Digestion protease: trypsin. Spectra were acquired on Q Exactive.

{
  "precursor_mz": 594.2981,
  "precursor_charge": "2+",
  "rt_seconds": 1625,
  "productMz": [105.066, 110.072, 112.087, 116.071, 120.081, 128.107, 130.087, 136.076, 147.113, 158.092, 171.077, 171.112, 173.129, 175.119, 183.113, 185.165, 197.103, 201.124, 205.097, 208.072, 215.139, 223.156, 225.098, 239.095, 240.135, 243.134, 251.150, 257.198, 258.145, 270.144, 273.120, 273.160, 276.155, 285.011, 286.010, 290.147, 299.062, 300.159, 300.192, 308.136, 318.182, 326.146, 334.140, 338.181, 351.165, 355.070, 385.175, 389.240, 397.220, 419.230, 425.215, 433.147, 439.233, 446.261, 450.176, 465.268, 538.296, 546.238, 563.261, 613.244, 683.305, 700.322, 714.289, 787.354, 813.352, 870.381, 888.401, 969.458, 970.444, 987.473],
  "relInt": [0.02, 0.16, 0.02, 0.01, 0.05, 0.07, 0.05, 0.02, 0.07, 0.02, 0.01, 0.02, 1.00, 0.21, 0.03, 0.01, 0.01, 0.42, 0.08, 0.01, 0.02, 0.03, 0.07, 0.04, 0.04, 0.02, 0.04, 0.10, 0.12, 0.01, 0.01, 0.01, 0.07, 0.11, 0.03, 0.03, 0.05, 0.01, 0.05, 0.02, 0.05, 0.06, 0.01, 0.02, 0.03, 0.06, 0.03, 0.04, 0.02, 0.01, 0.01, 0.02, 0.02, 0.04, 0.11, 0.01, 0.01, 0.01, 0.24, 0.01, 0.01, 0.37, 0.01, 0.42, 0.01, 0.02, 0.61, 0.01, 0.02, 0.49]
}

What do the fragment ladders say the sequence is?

The 2+ precursor at m/z 594.2981 corresponds to a neutral mass of 1186.582 Da.

y ladder (C-terminus first), start = water + proton (19.018):
y1 175.119: +156.101 = R
y2 290.147: +115.028 = D
y3 450.176: +160.029 = C(+57.02)
y4 563.261: +113.085 = L/I
y5 700.322: +137.061 = H
y6 787.354: +87.032 = S
y7 888.401: +101.047 = T
y8 987.473: +99.072 = V
Gap between the last y ion and the whole peptide (MH+): 200.12 = perhaps L/I + S, or T + V (order unknown)

b fragments, read from the N-terminus, starting with one proton (1.007):
b2 201.124: +200.117 = perhaps L/I + S, or T + V (order unknown)
b3 300.192: +99.068 = V

The steps fix [200.117]VTSHLC(+57.02)DR, where a mass stands for residues that they leave open. Any L could be I.

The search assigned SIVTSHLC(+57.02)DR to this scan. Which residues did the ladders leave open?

- SI: calculated 200.116, observed 200.117
Calculated mass 1186.576 Da; observed 1186.582 Da.

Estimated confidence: 99%
Peak identities:
y1: 175.119
y2: 290.147
y3: 450.176
y4: 563.261
y5: 700.322
y6: 787.354
y7: 888.401
y8: 987.473
b2: 201.124
b3: 300.192
y1-NH3: 158.092
y2-NH3: 273.120
y3-NH3: 433.147
y4-NH3: 546.238
y6-H2O++: 385.175
y8-H2O: 969.458
y8-NH3: 970.444
b2-H2O: 183.113
a2: 173.129
int(SH-CO): 197.103
int(HL-CO): 223.156
int(SH): 225.098
int(HL): 251.150
int(TSH-H2O): 308.136
int(TSH): 326.146
int(SHL): 338.181
int(VTSH): 425.215
int(TSHL): 439.233
immonium H: 110.072
immonium R-NH3: 112.087